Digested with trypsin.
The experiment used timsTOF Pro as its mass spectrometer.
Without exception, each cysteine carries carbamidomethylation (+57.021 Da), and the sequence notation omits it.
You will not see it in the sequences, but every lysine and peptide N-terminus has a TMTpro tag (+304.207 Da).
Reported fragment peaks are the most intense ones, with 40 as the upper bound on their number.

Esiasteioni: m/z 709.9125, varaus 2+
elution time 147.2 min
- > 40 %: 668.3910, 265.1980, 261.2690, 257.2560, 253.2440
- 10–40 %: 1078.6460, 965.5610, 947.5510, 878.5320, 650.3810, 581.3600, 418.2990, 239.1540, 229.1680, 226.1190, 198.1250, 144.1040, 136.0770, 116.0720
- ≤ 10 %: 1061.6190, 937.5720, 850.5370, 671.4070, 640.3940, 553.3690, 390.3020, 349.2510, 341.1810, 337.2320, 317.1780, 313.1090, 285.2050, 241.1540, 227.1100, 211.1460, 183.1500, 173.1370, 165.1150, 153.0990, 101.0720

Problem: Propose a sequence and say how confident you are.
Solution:
  IYSPLSLPQP (0.99)

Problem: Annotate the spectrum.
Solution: 101.0720 (imm. Q); 116.0720 (y1); 136.0770 (imm. Y); 226.1190 (y2-H2O); 341.1810 (y3); 390.3020 (a1); 418.2990 (b1); 553.3690 (a2); 581.3600 (b2); 640.3940 (a3); 650.3810 (b3-H2O); 668.3910 (b3); 850.5370 (a5); 878.5320 (b5); 937.5720 (a6); 947.5510 (b6-H2O); 965.5610 (b6); 1078.6460 (b7)

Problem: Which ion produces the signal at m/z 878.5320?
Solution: m/z 878.5320 corresponds to b5, i.e. the first 5 residues (IYSPL), charge 1+.

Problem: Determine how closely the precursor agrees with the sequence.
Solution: m/z calculated: 709.9144. Resulting error: -2.6 ppm.

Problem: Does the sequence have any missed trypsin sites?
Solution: No missed cleavages.

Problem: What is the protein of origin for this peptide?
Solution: ATP synthase F(0) complex subunit 8 (MT-ATP8, P14414), residues 58 to 67.